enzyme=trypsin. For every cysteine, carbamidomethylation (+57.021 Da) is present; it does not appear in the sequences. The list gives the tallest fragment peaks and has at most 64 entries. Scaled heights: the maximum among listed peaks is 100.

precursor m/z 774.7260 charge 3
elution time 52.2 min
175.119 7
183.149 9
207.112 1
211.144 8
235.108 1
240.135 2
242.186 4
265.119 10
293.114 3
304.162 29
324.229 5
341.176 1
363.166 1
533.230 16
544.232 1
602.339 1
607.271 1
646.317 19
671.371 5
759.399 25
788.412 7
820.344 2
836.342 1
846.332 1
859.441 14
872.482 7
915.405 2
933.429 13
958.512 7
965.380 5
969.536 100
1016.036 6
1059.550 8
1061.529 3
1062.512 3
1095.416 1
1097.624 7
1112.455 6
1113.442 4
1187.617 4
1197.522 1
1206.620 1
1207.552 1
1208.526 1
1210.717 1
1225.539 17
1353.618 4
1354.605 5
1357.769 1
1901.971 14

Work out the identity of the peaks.
175.119 = y1 +R | 304.162 = y2 +E | 533.230 = y5 +GGD | 646.317 = y6 +I | 759.399 = y7 +I | 872.482 = y8 +I | 969.536 = y9 +P | 1097.624 = y10 +K | 1210.717 = y11 +L | 1357.769 = y12 +F | 1901.971 = y17 | 293.114 = b2 +YE | 607.271 = b5 +KGE | 836.342 = b7 +ND | 965.380 = b8 +E | 1112.455 = b9 +F | 1225.539 = b10 +L | 1353.618 = b11 +K | 1095.416 = b9-NH3 | 265.119 = a2 | 183.149 = int(PI-CO) | 211.144 = int(PI) | 242.186 = int(LK) | 324.229 = int(PII)

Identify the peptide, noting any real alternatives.
1) YEKGENDEFLKPIIIGGDER [0.99]

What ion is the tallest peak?
The ion observed at m/z 969.536 is y9. It represents the last 9 residues (PIIIGGDER), charge 1+.